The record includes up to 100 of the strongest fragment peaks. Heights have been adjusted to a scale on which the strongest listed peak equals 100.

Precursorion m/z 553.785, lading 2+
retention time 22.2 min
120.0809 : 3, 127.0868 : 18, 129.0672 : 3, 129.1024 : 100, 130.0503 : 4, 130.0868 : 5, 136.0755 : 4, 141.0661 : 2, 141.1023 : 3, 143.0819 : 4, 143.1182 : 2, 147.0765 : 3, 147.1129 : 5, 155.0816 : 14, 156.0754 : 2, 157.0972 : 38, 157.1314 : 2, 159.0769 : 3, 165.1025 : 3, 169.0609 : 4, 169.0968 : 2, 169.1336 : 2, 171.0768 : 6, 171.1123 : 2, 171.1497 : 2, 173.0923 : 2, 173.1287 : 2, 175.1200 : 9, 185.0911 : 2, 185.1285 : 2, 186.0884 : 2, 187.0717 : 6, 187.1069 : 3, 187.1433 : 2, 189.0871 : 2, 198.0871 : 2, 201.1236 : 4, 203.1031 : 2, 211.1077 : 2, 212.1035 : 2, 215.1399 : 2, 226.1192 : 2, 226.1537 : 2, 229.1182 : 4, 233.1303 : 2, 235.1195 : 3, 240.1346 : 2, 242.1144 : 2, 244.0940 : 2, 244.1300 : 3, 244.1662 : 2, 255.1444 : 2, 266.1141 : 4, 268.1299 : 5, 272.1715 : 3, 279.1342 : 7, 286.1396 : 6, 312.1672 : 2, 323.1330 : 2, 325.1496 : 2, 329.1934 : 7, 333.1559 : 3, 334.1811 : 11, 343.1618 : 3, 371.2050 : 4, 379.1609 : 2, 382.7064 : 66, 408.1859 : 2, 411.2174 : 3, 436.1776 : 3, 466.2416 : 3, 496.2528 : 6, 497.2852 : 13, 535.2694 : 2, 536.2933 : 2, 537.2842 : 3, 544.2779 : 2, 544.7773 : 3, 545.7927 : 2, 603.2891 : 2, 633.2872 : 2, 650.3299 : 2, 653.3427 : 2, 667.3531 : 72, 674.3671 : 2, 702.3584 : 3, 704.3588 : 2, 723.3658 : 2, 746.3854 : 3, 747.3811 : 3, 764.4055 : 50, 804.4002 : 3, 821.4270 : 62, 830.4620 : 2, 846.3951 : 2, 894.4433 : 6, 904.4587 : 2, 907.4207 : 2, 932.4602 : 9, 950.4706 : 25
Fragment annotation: 120.0809 -> F immonium, 129.1024 -> a1, 157.0972 -> b1, 175.1200 -> y1, 268.1299 -> b2-H2O, 286.1396 -> b2, 371.2050 -> internal AIW, 411.2174 -> y6 2+, 544.7773 -> parent-H2O 2+, 633.2872 -> b5, 674.3671 -> y5, 746.3854 -> b6, 804.4002 -> y6-NH3, 821.4270 -> y6, 904.4587 -> a7, 932.4602 -> b7, 950.4706 -> y7
Call: [+43.0058]-LEFEAIWR - 0.90
PTMs: carbamylation on the N-terminus | Explained intensity: 38% | Cleavages seen: 6 of 7 | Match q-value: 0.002 | Measured neutral mass: 1105.555 Da | Stretches of unproven order: E4-A5

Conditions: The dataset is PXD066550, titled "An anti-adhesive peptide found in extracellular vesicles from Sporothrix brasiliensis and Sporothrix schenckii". The biological material was derived from Sporothrix sp. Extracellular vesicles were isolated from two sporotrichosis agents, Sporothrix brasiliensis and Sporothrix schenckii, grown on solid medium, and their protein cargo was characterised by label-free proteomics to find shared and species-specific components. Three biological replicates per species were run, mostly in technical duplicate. Cleaved with trypsin. Peptides were fragmented with HCD and the spectra were recorded on Orbitrap Exploris 480.